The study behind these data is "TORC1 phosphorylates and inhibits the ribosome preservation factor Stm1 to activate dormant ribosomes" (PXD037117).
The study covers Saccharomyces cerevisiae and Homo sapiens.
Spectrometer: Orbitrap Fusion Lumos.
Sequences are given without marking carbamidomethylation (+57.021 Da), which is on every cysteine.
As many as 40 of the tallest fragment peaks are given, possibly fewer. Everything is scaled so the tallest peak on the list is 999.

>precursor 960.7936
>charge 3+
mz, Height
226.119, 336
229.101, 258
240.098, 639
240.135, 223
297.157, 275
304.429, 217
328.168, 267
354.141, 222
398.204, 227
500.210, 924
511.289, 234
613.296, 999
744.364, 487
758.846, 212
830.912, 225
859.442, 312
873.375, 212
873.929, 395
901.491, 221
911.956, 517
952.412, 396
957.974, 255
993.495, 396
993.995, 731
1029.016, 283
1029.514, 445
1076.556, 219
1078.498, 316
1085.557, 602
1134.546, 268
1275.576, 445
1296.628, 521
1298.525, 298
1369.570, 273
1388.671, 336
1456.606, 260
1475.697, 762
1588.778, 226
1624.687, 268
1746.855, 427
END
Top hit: unidentified
Measured neutral mass: 2879.359 Da